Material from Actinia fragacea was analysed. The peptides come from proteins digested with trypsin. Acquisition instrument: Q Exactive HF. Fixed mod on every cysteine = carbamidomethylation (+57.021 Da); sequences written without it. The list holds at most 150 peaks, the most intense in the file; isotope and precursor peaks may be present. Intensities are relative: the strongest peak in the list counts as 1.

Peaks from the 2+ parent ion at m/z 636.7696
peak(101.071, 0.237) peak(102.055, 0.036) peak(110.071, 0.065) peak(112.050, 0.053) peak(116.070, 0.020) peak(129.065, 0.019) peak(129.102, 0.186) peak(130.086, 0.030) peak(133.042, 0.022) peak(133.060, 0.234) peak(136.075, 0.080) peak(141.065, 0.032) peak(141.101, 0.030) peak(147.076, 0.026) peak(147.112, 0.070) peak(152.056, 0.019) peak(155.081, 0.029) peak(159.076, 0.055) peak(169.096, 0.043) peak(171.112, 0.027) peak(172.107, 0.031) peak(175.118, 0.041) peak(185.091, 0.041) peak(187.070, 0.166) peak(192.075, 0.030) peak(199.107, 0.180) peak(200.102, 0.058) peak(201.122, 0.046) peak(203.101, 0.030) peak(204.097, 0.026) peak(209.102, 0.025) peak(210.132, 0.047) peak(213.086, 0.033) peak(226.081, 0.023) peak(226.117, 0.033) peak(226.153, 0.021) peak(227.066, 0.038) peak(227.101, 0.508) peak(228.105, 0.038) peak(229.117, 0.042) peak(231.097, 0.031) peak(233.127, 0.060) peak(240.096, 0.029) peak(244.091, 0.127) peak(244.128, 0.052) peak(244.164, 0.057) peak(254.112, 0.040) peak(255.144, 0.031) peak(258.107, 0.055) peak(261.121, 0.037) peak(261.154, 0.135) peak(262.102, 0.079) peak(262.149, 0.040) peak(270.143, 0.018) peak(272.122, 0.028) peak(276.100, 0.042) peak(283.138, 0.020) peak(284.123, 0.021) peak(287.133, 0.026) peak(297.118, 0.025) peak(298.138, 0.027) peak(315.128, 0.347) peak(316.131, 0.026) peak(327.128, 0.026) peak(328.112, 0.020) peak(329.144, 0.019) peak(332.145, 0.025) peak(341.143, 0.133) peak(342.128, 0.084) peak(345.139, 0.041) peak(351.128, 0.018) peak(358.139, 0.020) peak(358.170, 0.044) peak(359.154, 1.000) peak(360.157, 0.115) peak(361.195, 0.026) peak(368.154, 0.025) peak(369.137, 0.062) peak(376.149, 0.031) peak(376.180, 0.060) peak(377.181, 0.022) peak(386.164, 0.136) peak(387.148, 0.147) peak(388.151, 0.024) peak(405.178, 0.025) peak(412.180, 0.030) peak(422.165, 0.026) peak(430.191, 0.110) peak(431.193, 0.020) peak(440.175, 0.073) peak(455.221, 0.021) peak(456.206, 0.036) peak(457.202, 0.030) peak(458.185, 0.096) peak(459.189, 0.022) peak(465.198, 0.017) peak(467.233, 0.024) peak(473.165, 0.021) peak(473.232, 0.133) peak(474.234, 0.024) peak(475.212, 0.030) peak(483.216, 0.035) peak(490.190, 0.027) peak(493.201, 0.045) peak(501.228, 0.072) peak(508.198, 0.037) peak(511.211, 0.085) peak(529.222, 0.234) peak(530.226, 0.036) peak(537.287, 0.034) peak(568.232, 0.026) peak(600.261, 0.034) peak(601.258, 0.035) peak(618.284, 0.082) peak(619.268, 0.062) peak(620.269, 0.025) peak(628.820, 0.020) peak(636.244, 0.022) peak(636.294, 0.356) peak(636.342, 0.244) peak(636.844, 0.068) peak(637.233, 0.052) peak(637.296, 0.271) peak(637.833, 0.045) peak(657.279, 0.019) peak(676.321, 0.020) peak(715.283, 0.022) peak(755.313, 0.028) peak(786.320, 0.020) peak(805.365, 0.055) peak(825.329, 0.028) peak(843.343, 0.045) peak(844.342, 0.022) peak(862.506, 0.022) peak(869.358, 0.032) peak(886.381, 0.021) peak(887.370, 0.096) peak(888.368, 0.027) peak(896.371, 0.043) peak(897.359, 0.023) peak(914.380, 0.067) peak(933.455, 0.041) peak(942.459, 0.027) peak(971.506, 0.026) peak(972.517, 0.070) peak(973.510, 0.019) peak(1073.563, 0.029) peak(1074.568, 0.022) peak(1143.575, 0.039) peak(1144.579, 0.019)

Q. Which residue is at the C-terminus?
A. N (asparagine).

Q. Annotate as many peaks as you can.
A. imm(Q) at 101.07, imm(E) at 102.06, y1 at 133.06, a2 at 159.08, b2 at 187.07, y2-H2O at 244.09, int. PSS-H2O at 254.11, int. DAA at 258.11, y2 at 262.10, int. PSS at 272.12, a3 at 287.13, b3-H2O at 297.12, int. APE at 298.14, b3 at 315.13, b3 isotope at 316.13, int. EQA at 329.14, y3-H2O at 341.14, y3-NH3 at 342.13, int. SDAA at 345.14, a4 at 358.17, y3 at 359.15, y3 isotope at 360.16, b4-H2O at 368.15, b4-NH3 at 369.14, b4 at 386.16, int. PSSD at 387.15, int. PSSD isotope at 388.15, y4-H2O at 412.18, y4 at 430.19, y4 isotope at 431.19, a5 at 455.22, int. PSSDA at 458.19, int. PSSDA isotope at 459.19, b5 at 483.22, y5 at 501.23, int. PSSDAA at 529.22, int. PSSDAA isotope at 530.23, b7 at 657.28, b9-H2O at 825.33, b9 at 843.34, b9 isotope at 844.34, y9-H2O at 869.36, a10 at 886.38, y9 at 887.37, y9 isotope at 888.37, b10-H2O at 896.37, b10-NH3 at 897.36, b10 at 914.38

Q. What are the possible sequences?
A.
1. GEQAPSSDAAPEN: high

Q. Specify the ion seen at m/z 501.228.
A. m/z 501.228 is assigned as y5, that is, the last 5 residues (AAPEN), charge 1+.

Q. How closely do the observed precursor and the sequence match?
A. Against the calculated m/z of 636.7706, the error is -1.5 ppm.

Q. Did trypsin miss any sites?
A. None present.

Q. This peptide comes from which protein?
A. Y-box-binding protein 1-like (LOC116302651, A0A6P8IMT1, Actinia tenebrosa), residues 272 to 284.